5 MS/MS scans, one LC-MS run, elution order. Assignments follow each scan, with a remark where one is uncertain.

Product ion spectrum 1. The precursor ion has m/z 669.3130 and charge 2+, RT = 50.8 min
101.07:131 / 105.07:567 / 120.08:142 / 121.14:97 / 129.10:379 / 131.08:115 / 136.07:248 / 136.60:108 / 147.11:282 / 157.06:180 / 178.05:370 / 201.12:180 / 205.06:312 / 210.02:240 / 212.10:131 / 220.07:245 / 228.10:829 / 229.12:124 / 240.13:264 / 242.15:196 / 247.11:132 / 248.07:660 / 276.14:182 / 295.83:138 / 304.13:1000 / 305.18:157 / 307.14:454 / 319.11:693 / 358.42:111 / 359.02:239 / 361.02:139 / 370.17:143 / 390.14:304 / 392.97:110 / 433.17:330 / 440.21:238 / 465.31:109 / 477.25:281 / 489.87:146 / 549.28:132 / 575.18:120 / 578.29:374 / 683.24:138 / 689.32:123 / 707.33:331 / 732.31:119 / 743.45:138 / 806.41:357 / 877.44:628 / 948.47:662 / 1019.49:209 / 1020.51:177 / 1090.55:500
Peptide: no reliable match
Observed mass: 1336.611 Da

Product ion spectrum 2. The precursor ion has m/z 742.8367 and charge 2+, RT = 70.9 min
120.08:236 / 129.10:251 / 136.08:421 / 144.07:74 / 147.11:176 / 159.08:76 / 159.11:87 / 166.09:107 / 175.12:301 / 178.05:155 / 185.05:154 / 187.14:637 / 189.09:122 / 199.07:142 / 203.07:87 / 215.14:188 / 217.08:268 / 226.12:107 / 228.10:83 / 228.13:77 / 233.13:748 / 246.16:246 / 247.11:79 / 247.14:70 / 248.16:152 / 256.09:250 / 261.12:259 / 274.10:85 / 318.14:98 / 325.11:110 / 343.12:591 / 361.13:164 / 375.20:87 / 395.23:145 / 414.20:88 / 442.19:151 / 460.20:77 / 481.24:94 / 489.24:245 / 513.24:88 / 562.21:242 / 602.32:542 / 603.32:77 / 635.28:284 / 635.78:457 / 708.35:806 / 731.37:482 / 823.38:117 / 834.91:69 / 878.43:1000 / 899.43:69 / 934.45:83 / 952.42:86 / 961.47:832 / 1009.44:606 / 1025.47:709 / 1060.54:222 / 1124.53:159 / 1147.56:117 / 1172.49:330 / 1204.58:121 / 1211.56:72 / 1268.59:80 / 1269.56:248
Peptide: no peptide assigned
Observed mass: 1483.659 Da

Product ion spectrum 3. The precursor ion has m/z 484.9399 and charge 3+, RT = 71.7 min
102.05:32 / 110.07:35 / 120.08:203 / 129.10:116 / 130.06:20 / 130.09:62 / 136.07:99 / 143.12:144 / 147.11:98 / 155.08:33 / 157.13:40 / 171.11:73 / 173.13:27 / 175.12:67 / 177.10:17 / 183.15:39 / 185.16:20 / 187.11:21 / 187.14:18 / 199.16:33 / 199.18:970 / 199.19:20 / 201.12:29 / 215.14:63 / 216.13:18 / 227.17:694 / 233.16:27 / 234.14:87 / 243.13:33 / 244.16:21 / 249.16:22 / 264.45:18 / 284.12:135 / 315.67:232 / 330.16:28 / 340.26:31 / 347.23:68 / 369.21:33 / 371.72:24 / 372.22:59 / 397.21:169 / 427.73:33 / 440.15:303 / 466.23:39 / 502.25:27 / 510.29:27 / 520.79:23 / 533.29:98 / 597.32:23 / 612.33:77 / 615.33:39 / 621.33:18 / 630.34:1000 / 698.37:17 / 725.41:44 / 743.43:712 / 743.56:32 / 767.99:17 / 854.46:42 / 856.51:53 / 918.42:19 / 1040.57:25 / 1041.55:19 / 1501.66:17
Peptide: AVLESVGVHDVLSK
Probability: 0.90
Error: -0.4 ppm; Matched intensity: 14%; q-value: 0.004; Observed mass: 1451.798 Da
Ions assigned: a2 143.12, y1-18 129.10, y1 147.11, y2 234.14, b2 171.11, y3 347.23, y4-17^2+ 215.14, y1-17 130.09, y8 854.46, Imm-H 110.07, y8^2+ 427.73, Imm-E 102.05, y10 1040.57, y10^2+ 520.79, y2-18 216.13, y6 698.37

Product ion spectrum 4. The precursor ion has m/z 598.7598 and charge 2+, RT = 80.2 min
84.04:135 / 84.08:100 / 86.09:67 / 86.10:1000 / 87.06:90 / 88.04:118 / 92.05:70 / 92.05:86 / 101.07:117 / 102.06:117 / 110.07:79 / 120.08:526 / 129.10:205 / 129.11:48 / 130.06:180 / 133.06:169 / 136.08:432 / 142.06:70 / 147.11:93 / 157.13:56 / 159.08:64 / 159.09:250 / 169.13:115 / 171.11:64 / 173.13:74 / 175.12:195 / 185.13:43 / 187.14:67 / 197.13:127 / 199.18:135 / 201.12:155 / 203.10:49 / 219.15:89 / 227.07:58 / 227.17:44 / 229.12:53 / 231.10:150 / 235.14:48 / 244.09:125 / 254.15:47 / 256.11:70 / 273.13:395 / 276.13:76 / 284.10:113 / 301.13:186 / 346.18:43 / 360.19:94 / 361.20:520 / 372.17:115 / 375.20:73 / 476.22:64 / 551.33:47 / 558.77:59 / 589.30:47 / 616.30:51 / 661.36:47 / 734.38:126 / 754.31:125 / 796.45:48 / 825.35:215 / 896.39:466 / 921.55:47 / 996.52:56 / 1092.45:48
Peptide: NWAAYDDWR
Probability: 0.99
Error: +0.3 ppm; Matched intensity: 38%; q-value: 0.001; Observed mass: 1195.505 Da; Specificity: one end was not made by the enzyme
Ions assigned: y2 361.20, y7 896.39, Imm-Y 136.08, a2 273.13, Imm-W 159.09, y6 825.35, y1 175.12, b2 301.13, y5 754.31, Imm-D 88.04, b3 372.17, b2-17 284.10, a1 87.06, y3 476.22, Imm-R 129.11

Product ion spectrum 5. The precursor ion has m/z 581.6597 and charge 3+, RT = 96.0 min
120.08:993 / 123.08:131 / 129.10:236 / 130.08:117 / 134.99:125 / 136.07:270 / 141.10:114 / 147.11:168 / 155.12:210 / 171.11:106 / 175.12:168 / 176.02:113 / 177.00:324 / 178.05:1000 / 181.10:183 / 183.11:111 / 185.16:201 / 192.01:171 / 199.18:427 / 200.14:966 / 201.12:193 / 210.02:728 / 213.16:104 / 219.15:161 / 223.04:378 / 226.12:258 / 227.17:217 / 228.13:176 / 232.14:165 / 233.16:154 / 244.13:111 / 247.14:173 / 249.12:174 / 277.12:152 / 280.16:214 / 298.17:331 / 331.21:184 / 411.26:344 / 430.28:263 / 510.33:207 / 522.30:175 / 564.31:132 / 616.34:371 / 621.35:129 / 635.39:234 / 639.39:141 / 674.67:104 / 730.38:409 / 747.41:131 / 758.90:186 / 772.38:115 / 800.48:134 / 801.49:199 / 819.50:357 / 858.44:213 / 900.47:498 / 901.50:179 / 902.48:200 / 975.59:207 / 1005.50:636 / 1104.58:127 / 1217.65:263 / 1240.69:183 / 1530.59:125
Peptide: NIPTVLVFQNGEVVGR via the M+1 peak
Probability: 0.99
Matched intensity: 37%; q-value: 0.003; Observed mass: 1741.957 Da (M+1 peak)
Ions assigned: Imm-F 120.08, a2 200.14, y9 1005.50, y7 730.38, y6 616.34, IPTV internal 411.26, PTV internal 298.17, y4 430.28, y11 1217.65, y5^2+ 280.16, y8 858.44, PTVLV internal 510.33, y3 331.21, b2 228.13, y1 175.12, y2 232.14, y10 1104.58

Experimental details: Conditions of this sample: organism: bacterioplankton community (unclassified bacteria); material: seawater, 0.2-3 µm filter fraction (free-living bacteria); setting: coastal North Sea, 1 m depth, spring phytoplankton bloom; time: sampling day 7; time of day: 9 pm (late); fraction: gel slice 19. Cleaved with trypsin. Mass spectrometer: Q Exactive. Fragmentation method: HCD.